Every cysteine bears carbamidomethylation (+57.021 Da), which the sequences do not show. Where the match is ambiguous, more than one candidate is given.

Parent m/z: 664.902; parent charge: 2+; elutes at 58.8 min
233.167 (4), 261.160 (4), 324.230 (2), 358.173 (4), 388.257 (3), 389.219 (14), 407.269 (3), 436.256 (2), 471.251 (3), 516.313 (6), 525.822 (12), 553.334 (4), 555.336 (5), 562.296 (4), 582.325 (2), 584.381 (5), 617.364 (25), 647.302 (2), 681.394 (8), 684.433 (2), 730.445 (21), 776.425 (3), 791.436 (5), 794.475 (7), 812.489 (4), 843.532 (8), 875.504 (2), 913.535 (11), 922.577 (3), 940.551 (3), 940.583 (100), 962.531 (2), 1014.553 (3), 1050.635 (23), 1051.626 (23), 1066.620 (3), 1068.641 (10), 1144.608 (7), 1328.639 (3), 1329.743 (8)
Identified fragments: 233.167 is a2, 261.160 is b2, 324.230 is internal-PII, 358.173 is internal-TQQ, 388.257 is y3, 389.219 is b3, 516.313 is y4, 525.822 is y9-H2O^2, 553.334 is internal-PIITQ, 582.325 is b5-NH3, 617.364 is y5, 681.394 is internal-PIITQQ, 730.445 is y6, 843.532 is y7, 922.577 is y8-H2O, 940.583 is y8, 1050.635 is y9-H2O, 1051.626 is y9-NH3, 1068.641 is y9
Interpretation: FLQPIITQQLK (confident, 99%)
Mods: none; Molecular formula: C63H105N15O16; Calculated monoisotopic mass: 1327.7864 Da; Share of listed intensity explained: 76%; Order taken from the database: F1-L2, Q9-K11

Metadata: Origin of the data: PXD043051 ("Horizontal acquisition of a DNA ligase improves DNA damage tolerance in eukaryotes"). The sample was obtained from Adineta vaga. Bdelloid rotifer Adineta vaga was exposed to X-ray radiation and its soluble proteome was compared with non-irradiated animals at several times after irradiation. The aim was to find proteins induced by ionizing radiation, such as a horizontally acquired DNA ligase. Digestion of the proteins employed trypsin. Acquisition was done on timsTOF Pro.